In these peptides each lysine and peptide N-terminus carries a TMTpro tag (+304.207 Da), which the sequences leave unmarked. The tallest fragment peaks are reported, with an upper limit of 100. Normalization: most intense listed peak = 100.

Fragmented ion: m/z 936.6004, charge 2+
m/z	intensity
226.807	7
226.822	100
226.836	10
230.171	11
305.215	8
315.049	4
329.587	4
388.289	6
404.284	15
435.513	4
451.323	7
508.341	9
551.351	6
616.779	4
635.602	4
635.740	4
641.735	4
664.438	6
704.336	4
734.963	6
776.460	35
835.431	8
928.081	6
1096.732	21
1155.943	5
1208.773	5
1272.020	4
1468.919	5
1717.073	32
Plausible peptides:
1) VFIKPGNGK	0.99
Elemental formula: C69[13C]21H149N15[15N]6O20 | Calculated monoisotopic mass: 1871.1814 Da | Mass error: +2.6 ppm | Measured neutral mass: 1871.186 Da | Residues the ladder does not order: P5-N7
Fragment assignments: 305.215 intact tag, 404.284 b1, 451.323 y1, 508.341 y2, 551.351 b2, 664.438 b3, 734.963 y8^2+, 776.460 y5, 928.081 parent-17^2+, 1096.732 b4, 1208.773 y6, 1468.919 y8

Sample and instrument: The sample was digested using trypsin. Instrument for these spectra: Orbitrap Fusion Lumos.